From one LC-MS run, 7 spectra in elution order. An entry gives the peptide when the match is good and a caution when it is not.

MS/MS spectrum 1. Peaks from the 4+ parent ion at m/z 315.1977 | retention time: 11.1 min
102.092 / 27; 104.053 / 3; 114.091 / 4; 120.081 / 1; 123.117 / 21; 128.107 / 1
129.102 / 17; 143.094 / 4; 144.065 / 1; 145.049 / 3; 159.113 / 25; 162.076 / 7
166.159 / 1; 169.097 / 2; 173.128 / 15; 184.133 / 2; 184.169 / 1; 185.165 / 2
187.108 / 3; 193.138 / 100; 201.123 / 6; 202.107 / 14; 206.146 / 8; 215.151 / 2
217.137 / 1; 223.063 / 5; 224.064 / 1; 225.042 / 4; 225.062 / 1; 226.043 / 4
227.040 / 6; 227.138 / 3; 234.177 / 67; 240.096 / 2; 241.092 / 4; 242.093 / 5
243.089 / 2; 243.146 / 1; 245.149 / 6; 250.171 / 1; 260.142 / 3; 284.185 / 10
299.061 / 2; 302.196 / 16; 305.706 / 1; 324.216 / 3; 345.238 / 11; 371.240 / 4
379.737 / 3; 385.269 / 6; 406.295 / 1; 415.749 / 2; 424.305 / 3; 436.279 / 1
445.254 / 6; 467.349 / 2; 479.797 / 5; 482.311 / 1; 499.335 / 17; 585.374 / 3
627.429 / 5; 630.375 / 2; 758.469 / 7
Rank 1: SVISIMKPVRK, 0.90
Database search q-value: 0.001; Observed mass: 1256.762 Da
Fragment matches:
104.053 imm. M
129.102 y1-H2O
159.113 a2
169.097 b2-H2O
187.108 b2
250.171 y4²⁺
305.706 y5-NH3²⁺
379.737 y6²⁺
436.279 y7²⁺
479.797 y8²⁺
482.311 y4-NH3
499.335 y4
627.429 y5
758.469 y6

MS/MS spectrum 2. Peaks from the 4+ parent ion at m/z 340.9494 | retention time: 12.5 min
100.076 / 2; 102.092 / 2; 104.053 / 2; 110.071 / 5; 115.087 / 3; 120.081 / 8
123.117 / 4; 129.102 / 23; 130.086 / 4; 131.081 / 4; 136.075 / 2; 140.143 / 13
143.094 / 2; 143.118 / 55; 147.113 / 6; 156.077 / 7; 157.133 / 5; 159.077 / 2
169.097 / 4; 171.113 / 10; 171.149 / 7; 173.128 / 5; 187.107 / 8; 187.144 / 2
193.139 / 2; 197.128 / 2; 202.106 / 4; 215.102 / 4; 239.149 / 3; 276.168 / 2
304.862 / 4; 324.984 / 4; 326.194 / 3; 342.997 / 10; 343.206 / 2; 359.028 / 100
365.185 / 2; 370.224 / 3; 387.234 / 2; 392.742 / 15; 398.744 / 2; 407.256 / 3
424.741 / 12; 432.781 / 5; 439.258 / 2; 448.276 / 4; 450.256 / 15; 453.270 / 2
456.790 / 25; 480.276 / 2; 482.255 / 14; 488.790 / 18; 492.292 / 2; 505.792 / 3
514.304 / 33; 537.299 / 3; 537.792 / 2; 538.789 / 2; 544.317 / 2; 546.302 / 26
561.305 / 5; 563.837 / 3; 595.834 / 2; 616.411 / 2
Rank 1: AVVDVRIGM[Oxidation]TRK, 0.90
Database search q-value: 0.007; Observed mass: 1359.768 Da
Fragment matches:
104.053 imm. M
129.102 y1-H2O
130.086 y1-NH3
143.118 a2
147.113 y1
171.113 b2
326.194 y8³⁺
387.234 y3-NH3
407.256 y7-CH4SO²⁺
439.258 y7²⁺
456.790 y8-CH4SO²⁺
480.276 y8-NH3²⁺
488.790 y8²⁺
514.304 y9-CH4SO²⁺
537.299 y9-H2O²⁺
537.792 y9-NH3²⁺
544.317 y5-CH4SO
546.302 y9²⁺
563.837 y10-CH4SO²⁺
595.834 y10²⁺

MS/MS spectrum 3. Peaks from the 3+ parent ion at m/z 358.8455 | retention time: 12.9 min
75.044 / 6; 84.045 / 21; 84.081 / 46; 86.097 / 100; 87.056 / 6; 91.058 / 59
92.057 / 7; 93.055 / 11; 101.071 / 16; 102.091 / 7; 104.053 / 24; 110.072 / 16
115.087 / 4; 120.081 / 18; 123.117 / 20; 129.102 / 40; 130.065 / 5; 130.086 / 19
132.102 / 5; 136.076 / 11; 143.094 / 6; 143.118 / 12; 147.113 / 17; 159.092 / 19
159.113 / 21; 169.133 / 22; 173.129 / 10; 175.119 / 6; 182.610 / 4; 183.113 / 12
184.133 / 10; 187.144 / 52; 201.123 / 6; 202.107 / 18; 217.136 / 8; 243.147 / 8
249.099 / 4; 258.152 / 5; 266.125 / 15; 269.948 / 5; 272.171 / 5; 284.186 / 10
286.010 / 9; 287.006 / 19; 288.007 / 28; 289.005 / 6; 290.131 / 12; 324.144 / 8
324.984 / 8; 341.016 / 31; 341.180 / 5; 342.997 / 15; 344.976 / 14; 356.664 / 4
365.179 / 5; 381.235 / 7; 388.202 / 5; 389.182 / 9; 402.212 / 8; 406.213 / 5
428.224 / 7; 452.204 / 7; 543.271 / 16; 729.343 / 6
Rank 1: TLMGETFYI, 0.40; or WHSEKMAGK selected as M+1, 0.10; or something else, 0.50
More than one sequence is compatible with the scan.
Observed mass: 1073.515 Da
Fragment matches, taking the likeliest candidate:
84.045 imm. E-H2O
86.097 imm. L/I
104.053 imm. M
120.081 imm. F
132.102 y1
136.076 imm. Y
187.144 a2
543.271 y4
729.343 y6

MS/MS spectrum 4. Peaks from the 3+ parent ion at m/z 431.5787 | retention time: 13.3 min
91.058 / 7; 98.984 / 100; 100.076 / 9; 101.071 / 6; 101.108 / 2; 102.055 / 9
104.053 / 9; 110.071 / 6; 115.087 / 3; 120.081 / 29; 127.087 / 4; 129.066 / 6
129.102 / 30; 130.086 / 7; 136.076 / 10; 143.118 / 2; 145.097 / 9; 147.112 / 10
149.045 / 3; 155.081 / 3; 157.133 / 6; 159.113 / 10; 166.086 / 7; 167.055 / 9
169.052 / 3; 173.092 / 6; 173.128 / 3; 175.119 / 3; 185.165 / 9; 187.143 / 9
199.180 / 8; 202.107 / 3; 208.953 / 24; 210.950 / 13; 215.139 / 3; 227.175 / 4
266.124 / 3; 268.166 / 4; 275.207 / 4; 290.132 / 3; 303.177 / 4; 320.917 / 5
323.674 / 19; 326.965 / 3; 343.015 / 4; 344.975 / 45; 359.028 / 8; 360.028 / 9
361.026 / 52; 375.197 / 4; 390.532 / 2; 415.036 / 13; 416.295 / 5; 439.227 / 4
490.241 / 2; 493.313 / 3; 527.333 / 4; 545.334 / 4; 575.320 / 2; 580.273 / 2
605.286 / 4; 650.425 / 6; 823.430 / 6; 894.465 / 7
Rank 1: ATLLASNEAFKK, 0.90
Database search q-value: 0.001; Observed mass: 1291.714 Da
Fragment matches:
101.108 imm. K
102.055 imm. E
120.081 imm. F
129.102 y1-H2O
130.086 y1-NH3
145.097 a2
147.112 y1
155.081 b2-H2O
173.092 b2
268.166 b3-H2O
275.207 y2
439.227 y8-NH3²⁺
493.313 y4
823.430 y7
894.465 y8

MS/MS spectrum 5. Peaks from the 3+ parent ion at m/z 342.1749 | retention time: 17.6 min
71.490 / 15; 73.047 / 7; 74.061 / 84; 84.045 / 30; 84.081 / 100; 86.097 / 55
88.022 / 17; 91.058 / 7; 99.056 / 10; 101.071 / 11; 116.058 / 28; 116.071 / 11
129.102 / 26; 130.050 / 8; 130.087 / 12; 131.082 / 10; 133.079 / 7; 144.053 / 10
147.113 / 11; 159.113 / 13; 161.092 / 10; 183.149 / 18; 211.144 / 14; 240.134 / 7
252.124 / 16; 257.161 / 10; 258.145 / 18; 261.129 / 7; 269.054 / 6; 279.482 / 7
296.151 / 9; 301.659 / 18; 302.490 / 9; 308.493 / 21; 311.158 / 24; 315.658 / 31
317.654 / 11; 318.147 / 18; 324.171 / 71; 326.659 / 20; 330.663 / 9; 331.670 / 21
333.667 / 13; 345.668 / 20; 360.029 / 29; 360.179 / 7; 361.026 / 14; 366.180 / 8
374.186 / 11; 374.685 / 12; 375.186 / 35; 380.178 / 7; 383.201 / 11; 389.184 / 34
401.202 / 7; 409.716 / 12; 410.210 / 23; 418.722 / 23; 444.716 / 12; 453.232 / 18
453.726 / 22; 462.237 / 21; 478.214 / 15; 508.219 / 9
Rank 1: AAFFNTPEK, 0.55; or something else, 0.45
Observed mass: 1023.503 Da
Fragment matches:
74.061 y1²⁺
84.045 imm. E-H2O
84.081 imm. K-NH3
129.102 y1-H2O
130.087 y1-NH3
147.113 y1
258.145 y2-H2O

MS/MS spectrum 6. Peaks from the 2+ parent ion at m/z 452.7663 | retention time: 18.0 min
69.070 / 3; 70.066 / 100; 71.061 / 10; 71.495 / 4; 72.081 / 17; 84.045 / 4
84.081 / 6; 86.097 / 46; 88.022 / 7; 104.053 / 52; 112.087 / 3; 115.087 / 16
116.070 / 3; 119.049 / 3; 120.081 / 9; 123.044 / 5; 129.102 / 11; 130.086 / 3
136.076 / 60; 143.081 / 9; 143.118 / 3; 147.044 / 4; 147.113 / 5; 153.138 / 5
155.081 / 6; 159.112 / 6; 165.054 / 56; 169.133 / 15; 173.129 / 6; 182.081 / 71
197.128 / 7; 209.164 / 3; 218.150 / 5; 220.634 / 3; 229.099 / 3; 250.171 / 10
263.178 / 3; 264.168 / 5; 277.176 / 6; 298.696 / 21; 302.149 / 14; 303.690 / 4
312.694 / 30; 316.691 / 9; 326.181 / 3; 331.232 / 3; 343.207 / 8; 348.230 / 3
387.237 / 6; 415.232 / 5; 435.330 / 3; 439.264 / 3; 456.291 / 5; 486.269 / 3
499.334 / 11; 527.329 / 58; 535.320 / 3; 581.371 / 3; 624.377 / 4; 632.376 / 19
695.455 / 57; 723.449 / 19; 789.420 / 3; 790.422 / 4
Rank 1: SVRLAPVY, 0.90
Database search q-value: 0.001; Observed mass: 903.518 Da
Fragment matches:
70.066 imm. P
72.081 imm. V
86.097 imm. L/I
112.087 imm. R-NH3
136.076 imm. Y
159.112 a2
169.133 int. PV-CO
182.081 y1
197.128 int. PV
264.168 b5²⁺
303.690 b6-H2O²⁺
312.694 b6²⁺
326.181 b3-NH3
343.207 b3
439.264 b4-NH3
456.291 b4
499.334 a5
527.329 b5
624.377 b6
695.455 a7
723.449 b7

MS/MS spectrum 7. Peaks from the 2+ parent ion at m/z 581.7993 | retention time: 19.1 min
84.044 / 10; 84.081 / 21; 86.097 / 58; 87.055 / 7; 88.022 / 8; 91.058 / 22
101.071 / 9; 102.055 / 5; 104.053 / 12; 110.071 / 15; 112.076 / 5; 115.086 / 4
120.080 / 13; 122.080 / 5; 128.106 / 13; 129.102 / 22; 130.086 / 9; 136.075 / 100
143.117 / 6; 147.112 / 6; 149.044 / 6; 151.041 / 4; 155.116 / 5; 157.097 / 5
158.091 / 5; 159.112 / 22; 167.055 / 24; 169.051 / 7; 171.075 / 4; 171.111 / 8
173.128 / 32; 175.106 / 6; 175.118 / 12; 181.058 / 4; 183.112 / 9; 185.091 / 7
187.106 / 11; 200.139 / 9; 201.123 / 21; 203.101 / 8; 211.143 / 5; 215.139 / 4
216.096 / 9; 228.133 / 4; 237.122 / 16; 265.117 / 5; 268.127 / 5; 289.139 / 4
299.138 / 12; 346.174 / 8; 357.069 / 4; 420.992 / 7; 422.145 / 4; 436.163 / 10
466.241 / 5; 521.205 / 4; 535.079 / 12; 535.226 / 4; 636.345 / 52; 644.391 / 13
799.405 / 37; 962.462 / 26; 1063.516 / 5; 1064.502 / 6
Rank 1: VTYYGIQYR, 0.99
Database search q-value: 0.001; Observed mass: 1161.584 Da
Fragment matches:
84.044 imm. Q-NH3
86.097 imm. L/I
101.071 imm. Q
136.075 imm. Y
143.117 int. GI-CO
158.091 y1-NH3
171.111 int. GI
173.128 a2
175.118 y1
183.112 b2-H2O
201.123 b2
237.122 int. TY-CO
265.117 int. TY
346.174 b3-H2O
466.241 y3
636.345 y5
799.405 y6
962.462 y7
1063.516 y8

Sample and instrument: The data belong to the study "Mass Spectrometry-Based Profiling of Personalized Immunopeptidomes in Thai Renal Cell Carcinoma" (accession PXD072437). The sample was sourced from Homo sapiens. Immunopeptidomes of renal cell carcinoma tumours from 13 patients were profiled to find tumour-specific HLA class I ligands and neoantigens. Patient exome sequencing gave personalised protein databases. Peptides were identified by database search and de novo sequencing, and each tumour's peptides were fractionated and run as a fraction series. Tissue pulverised and lysed; HLA class I complexes immunopurified with W6/32 antibody on Protein G; peptides eluted in 10% acetic acid; offline RP-HPLC into 11 pooled fractions; nano LC-MS/MS on Q Exactive, label-free. Digestion protocol: none (no protease). Note that the instrument was Q Exactive HF.